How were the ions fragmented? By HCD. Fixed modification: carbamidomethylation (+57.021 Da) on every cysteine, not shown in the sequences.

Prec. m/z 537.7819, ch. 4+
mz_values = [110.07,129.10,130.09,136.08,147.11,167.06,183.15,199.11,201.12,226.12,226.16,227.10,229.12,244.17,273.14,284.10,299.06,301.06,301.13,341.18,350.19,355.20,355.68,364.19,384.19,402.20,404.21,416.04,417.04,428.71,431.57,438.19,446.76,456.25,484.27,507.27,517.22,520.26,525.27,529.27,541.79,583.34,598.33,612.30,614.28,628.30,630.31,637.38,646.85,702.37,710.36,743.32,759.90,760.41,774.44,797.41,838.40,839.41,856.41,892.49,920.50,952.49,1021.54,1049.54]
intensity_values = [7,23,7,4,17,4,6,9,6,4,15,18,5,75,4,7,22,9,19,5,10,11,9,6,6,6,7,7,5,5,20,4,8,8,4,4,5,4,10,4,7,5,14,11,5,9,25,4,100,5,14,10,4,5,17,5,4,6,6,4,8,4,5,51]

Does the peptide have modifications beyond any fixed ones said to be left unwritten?
No reportable modification.

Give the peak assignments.
147.11,y1
244.17,y2
583.34,y5
484.27,y8++
541.79,y9++
598.33,y10++
646.85,y11++
431.57,y11+++
759.90,y13++
229.12,b2
630.31,b6
364.19,b7++
856.41,b8
428.71,b8++
129.10,y1-H2O
130.09,y1-NH3
226.16,y2-H2O
355.20,y3-H2O
702.37,y12-H2O++
525.27,b5-H2O
612.30,b6-H2O
838.40,b8-H2O
201.12,a2
199.11,internal PE-CO
227.10,internal PE
402.20,internal KEGS
710.36,internal PLDRNN
760.41,y13++ isotope

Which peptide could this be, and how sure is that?
1. LDKEGSPEPLDRNNPLEPK	99%
Further peaks fit a co-eluting peptide: YHHFVLMK, 2+, precursor 537.78. Ions: b2 301.13, b3 438.19, y5 637.38, y6 774.44, b6 797.41